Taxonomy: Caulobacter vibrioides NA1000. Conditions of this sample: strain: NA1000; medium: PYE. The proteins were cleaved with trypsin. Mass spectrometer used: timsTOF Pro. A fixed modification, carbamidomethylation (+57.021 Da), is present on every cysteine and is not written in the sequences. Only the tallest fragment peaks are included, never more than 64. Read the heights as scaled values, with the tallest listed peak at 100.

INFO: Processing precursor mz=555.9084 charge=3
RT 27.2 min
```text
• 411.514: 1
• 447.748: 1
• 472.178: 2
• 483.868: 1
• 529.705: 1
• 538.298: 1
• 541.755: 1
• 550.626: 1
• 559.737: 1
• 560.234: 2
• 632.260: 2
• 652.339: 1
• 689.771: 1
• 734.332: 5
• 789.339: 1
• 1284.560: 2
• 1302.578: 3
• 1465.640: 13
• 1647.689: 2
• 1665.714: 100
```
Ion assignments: 538.298: y4, 652.339: y5, 559.737: y10^2, 1302.578: y12, 1465.640: y13, 1284.560: y12-H2O, 789.339: y14-NH3^2, 1665.714: p, 560.234: y10^2 iso1
Top hit: AEYAIGEGNANYSIR with a calcium ion in place of two protons (+37.947 Da) (unlocalised)
How sure: low
Precursor neutral mass: 1664.703 Da